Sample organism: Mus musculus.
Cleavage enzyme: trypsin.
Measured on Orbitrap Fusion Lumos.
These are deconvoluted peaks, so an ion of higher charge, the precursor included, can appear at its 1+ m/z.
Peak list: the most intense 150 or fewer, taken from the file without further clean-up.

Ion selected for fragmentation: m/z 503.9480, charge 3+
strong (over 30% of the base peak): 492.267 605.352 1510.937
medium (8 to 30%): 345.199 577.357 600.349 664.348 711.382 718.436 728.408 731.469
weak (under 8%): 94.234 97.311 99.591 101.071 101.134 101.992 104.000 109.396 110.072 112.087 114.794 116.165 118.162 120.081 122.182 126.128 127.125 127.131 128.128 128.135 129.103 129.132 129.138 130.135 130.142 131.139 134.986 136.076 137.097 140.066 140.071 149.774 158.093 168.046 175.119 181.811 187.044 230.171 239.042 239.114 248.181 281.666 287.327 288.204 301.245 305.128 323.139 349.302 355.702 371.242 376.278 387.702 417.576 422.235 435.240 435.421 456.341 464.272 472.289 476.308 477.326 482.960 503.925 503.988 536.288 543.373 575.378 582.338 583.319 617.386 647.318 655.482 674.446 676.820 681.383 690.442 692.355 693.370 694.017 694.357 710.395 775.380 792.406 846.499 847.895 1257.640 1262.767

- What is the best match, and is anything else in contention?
  1. (+229.16)-DFLLQQTM(+15.99)LR	confident

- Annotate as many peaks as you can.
  m/z 605.352: b3
m/z 492.267: b2
m/z 718.436: b4
m/z 600.349: y5-CH4SO
m/z 728.408: y6-CH4SO
m/z 345.199: b1
m/z 577.357: a3
m/z 664.348: y5
m/z 464.272: a2
m/z 472.289: y4-CH4SO
m/z 230.171: intact tag
m/z 128.135: tag reporter
m/z 536.288: y4
m/z 129.138: tag reporter
m/z 131.139: tag reporter
m/z 792.406: y6
m/z 130.135: tag reporter
m/z 175.119: y1
m/z 130.142: tag reporter
m/z 846.499: b5
m/z 129.132: tag reporter
m/z 288.204: y2
m/z 120.081: Imm-F
m/z 775.380: y6-NH3
m/z 101.071: Imm-Q
m/z 128.128: tag reporter
m/z 127.131: tag reporter
m/z 126.128: tag reporter
m/z 690.442: a4
m/z 127.125: tag reporter
m/z 158.093: y1-NH3
m/z 387.702: y6-H2O++
m/z 371.242: y3-CH4SO
m/z 647.318: y5-NH3
m/z 435.240: y3
m/z 112.087: Imm-R-NH3